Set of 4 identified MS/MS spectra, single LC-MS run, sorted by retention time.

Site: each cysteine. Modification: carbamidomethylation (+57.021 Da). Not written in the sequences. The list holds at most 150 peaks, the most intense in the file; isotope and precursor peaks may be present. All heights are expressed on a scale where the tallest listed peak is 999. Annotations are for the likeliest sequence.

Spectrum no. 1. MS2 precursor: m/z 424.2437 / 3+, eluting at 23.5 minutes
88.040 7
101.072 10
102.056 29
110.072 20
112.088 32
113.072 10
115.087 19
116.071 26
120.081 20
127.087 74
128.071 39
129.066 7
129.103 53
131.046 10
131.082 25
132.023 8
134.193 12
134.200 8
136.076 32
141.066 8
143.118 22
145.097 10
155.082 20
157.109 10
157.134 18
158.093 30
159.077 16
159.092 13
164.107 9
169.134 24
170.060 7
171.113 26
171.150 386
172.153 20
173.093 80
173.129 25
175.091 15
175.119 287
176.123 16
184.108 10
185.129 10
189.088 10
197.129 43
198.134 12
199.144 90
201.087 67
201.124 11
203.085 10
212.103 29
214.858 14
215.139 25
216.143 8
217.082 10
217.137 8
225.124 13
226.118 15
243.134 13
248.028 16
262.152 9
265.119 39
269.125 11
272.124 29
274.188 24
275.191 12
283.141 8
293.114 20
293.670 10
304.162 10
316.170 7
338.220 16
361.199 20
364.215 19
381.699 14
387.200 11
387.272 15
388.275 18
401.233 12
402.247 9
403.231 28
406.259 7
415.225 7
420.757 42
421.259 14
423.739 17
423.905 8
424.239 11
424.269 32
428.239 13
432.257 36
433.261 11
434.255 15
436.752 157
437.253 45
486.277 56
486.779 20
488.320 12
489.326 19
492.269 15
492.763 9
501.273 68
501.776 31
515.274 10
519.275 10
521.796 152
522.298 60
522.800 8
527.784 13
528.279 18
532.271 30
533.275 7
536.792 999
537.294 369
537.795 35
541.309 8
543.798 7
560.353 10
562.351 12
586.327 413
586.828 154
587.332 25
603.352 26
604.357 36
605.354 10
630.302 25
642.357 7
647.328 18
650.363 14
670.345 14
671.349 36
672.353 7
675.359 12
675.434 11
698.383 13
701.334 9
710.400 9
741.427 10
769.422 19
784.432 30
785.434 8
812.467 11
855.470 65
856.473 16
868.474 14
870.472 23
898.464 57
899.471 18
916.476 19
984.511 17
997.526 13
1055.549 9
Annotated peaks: 102.056 [imm. E]; 112.088 [imm. R-NH3]; 143.118 [internal VA-CO]; 157.109 [y1-H2O]; 157.134 [internal AL-CO]; 158.093 [y1-NH3]; 171.113 [internal VA]; 171.150 [a2]; 172.153 [a2 isotope]; 173.093 [internal AE-CO]; 175.119 [y1]; 176.123 [y1 isotope]; 185.129 [internal AL]; 199.144 [b2]; 201.087 [internal AE]; 272.124 [internal AEA]; 304.162 [y2]; 401.233 [y6++]; 403.231 [y3]; 428.239 [y7-NH3++]; 436.752 [y7++]; 437.253 [y7++ isotope]; 492.269 [y8-H2O++]; 492.763 [y8-NH3++]; 501.273 [y8++]; 501.776 [y8++ isotope]; 527.784 [y9-H2O++]; 528.279 [y9-NH3++]; 532.271 [y4]; 533.275 [y4 isotope]; 536.792 [y9++]; 537.294 [y9++ isotope]; 537.795 [y9++ 2nd isotope]; 586.327 [y10++]; 586.828 [y10++ isotope]; 587.332 [y10++ 2nd isotope]; 671.349 [y5-NH3]; 672.353 [y5-NH3 isotope]; 784.432 [y6-NH3]; 785.434 [y6-NH3 isotope]; 855.470 [y7-NH3]; 856.473 [y7-NH3 isotope]; 984.511 [y8-NH3]; 1055.549 [y9-NH3]
First choice: VVAEALREVER
Confidence in the match: confident
Could also be: none close
Formula: C54H95N17O18; Calculated monoisotopic mass: 1269.7041 Da; Order not shown by the fragments: L6-R7

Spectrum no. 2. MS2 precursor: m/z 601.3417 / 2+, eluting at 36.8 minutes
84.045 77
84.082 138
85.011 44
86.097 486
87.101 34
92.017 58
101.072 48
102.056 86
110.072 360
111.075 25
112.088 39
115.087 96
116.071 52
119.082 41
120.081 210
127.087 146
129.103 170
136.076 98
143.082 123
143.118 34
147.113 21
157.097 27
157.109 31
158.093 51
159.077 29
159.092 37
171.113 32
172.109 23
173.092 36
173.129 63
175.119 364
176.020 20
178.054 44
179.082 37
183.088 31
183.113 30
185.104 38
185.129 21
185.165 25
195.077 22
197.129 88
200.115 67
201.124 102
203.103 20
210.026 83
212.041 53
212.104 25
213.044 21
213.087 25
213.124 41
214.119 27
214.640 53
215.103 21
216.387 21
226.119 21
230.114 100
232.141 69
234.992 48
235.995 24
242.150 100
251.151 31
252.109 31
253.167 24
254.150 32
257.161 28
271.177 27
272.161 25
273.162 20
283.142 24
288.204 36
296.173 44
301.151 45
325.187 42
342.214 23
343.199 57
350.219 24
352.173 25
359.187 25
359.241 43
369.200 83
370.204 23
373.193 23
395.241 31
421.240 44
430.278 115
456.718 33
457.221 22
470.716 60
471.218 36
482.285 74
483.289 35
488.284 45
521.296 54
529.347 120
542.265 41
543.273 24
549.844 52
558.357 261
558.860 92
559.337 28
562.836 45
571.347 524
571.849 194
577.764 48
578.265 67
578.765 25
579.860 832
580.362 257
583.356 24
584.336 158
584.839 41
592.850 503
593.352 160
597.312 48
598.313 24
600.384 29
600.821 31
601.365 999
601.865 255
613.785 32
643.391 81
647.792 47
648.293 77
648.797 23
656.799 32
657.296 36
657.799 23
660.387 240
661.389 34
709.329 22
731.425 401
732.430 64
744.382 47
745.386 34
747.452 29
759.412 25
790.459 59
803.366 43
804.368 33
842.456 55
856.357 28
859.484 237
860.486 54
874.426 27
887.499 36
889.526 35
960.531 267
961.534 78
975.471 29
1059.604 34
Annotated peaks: 84.045 [imm. Q-NH3]; 86.097 [imm. L/I]; 87.101 [imm. L/I isotope]; 101.072 [imm. Q]; 112.088 [imm. R-NH3]; 115.087 [a2]; 143.082 [b2]; 157.109 [y1-H2O]; 158.093 [y1-NH3]; 175.119 [y1]; 242.150 [b3]; 254.150 [internal AVT-H2O]; 271.177 [y2-NH3]; 272.161 [internal AVT]; 283.142 [internal TQA-H2O]; 288.204 [y2]; 301.151 [internal TQA]; 325.187 [b4-H2O]; 342.214 [y3-NH3]; 343.199 [b4]; 359.241 [y3]; 373.193 [internal AMVA]; 430.278 [y4]; 521.296 [y10-H2O++]; 529.347 [y5]; 660.387 [y6]; 661.389 [y6 isotope]; 731.425 [y7]; 732.430 [y7 isotope]; 842.456 [y8-NH3]; 859.484 [y8]; 860.486 [y8 isotope]; 960.531 [y9]; 961.534 [y9 isotope]; 1059.604 [y10]
First choice: AAVTQAMVAALR
Confidence in the match: confident
Could also be: none close
Formula: C51H92N16O15S; Calculated monoisotopic mass: 1200.6649 Da; Order not shown by the fragments: none

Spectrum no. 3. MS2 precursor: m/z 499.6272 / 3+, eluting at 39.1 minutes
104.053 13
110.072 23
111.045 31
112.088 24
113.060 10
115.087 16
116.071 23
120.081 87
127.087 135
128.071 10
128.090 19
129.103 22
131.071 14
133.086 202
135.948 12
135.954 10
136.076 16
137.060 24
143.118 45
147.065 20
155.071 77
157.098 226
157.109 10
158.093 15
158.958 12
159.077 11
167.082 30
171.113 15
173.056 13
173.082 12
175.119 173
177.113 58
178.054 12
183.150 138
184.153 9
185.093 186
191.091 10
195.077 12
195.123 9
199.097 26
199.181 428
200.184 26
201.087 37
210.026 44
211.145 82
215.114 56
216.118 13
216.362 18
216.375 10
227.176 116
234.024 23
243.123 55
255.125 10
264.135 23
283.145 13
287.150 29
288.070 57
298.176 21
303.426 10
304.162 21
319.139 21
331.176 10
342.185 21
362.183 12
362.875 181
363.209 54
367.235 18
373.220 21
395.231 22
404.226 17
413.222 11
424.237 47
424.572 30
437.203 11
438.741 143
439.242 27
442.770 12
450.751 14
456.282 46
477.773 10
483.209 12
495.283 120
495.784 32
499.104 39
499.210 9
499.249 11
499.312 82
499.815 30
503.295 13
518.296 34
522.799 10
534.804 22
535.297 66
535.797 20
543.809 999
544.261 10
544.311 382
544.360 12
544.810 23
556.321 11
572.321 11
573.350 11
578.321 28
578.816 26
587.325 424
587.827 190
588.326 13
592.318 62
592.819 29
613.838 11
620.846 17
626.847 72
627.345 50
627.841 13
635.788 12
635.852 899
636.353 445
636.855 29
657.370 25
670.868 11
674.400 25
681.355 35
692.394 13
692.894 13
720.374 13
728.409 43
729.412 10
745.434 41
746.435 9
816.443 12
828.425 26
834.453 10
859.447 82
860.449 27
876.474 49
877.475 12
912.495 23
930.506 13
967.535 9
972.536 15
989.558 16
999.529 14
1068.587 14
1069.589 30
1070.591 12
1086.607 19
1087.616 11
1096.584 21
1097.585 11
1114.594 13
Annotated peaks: 104.053 [imm. M]; 112.088 [imm. R-NH3]; 157.098 [internal PS-CO]; 157.109 [y1-H2O]; 158.093 [y1-NH3]; 167.082 [internal PS-H2O]; 175.119 [y1]; 183.150 [internal LP-CO]; 184.153 [internal LP-CO isotope]; 185.093 [internal PS]; 199.181 [a2]; 200.184 [a2 isotope]; 211.145 [internal LP]; 227.176 [b2]; 298.176 [internal LPS]; 304.162 [y2]; 342.185 [internal PIM]; 373.220 [y6++]; 395.231 [internal LPSP]; 413.222 [internal PIMA]; 424.237 [y11+++]; 424.572 [y11+++ isotope]; 438.741 [y7++]; 439.242 [y7++ isotope]; 495.283 [y8++]; 495.784 [y8++ isotope]; 534.804 [y9-H2O++]; 535.297 [y9-NH3++]; 535.797 [y9-NH3++ isotope]; 543.809 [y9++]; 544.311 [y9++ isotope]; 544.810 [y9++ 2nd isotope]; 556.321 [y4-NH3]; 573.350 [y4]; 578.321 [y10-H2O++]; 587.325 [y10++]; 587.827 [y10++ isotope]; 588.326 [y10++ 2nd isotope]; 626.847 [y11-H2O++]; 627.345 [y11-H2O++ isotope]; 635.852 [y11++]; 636.353 [y11++ isotope]; 636.855 [y11++ 2nd isotope]; 657.370 [y5-NH3]; 674.400 [y5]; 692.394 [y12++]; 692.894 [y12++ isotope]; 728.409 [y6-NH3]; 729.412 [y6-NH3 isotope]; 745.434 [y6]; 746.435 [y6 isotope]; 859.447 [y7-NH3]; 860.449 [y7-NH3 isotope]; 876.474 [y7]; 877.475 [y7 isotope]; 972.536 [y8-NH3]; 989.558 [y8]; 1069.589 [y9-NH3]; 1070.591 [y9-NH3 isotope]; 1086.607 [y9]; 1087.616 [y9 isotope]
First choice: LLPSPIMATLRER
Confidence in the match: confident
Could also be: none close
Formula: C66H117N19O18S; Calculated monoisotopic mass: 1495.8545 Da; Order not shown by the fragments: L10-R11

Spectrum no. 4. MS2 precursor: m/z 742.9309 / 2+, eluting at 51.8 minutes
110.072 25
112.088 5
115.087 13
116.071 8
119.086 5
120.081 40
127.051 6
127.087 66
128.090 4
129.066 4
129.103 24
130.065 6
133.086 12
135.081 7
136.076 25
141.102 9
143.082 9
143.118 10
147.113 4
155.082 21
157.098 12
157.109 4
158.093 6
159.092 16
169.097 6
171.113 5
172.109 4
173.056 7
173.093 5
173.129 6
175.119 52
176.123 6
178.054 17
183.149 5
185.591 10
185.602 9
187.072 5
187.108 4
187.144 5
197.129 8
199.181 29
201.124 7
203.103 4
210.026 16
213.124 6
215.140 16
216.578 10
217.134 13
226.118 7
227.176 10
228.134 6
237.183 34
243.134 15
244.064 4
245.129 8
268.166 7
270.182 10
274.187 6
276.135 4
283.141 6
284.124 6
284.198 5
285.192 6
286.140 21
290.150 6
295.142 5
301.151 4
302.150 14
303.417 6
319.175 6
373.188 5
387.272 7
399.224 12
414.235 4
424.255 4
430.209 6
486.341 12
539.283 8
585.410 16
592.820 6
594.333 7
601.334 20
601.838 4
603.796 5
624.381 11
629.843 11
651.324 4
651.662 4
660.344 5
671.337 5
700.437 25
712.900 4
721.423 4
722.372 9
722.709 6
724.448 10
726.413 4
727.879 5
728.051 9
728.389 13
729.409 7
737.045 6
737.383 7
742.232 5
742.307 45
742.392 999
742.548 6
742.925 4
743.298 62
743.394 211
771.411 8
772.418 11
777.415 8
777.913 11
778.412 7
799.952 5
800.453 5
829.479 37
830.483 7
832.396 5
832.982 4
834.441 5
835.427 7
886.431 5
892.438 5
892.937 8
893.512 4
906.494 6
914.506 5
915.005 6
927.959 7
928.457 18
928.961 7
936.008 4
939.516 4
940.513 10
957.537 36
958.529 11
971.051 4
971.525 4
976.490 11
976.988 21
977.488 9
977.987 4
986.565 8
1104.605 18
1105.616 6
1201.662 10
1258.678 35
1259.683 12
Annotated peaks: 112.088 [imm. R-NH3]; 120.081 [imm. F]; 157.109 [y1-H2O]; 158.093 [y1-NH3]; 175.119 [y1]; 176.123 [y1 isotope]; 199.181 [a2]; 227.176 [b2]; 268.166 [internal IGP]; 274.187 [y2]; 284.198 [b3]; 302.150 [internal GPF]; 373.188 [internal PFQ]; 387.272 [y3]; 430.209 [internal GPFQ]; 486.341 [y4]; 585.410 [y5]; 592.820 [y10-NH3++]; 601.334 [y10++]; 601.838 [y10++ isotope]; 629.843 [y11++]; 700.437 [y6]; 742.925 [precursor++]; 829.479 [y7]; 830.483 [y7 isotope]; 940.513 [y8-NH3]; 957.537 [y8]; 1104.605 [y9]; 1105.616 [y9 isotope]; 1201.662 [y10]; 1258.678 [y11]; 1259.683 [y11 isotope]
First choice: LIGPFQEDVVIVR
Confidence in the match: confident
Could also be: none close
Formula: C69H113N17O19; Calculated monoisotopic mass: 1483.8399 Da; Order not shown by the fragments: none

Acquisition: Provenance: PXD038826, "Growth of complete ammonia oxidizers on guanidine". The biological source of the sample is Candidatus Nitrospira inopinata. The digesting enzyme was trypsin. Spectra from Q Exactive HF, fragmentation method HCD.